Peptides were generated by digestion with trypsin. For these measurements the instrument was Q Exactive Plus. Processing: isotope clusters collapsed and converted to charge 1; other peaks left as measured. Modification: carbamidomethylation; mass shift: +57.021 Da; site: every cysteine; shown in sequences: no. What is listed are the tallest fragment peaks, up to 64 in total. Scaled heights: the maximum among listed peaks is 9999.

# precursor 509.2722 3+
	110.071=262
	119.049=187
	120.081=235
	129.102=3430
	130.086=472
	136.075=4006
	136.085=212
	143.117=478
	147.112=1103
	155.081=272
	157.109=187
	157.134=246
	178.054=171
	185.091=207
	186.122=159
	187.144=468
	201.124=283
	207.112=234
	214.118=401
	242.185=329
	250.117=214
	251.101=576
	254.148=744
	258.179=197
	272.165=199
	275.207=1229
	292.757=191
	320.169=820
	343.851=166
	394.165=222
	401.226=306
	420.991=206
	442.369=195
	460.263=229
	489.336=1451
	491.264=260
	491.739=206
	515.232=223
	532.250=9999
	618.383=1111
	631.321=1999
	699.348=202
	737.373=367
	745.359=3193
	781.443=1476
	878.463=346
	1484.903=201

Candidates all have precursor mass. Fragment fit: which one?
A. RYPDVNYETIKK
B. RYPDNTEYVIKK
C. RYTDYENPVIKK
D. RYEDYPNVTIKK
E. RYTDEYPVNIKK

Result: A, RYPDVNYETIKK.

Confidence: 99%
Interpreted peaks: 532.250 -> b4, 136.075 -> imm. Y, 129.102 -> y1-H2O, 745.359 -> b6, 631.321 -> b5, 781.443 -> y6, 489.336 -> y4, 275.207 -> y2, 618.383 -> y5, 147.112 -> y1, 320.169 -> b2, 130.086 -> y1-NH3, 214.118 -> int(VN), 878.463 -> y7-NH3, 242.185 -> int(IK), 258.179 -> y2-NH3, 186.122 -> int(VN-CO)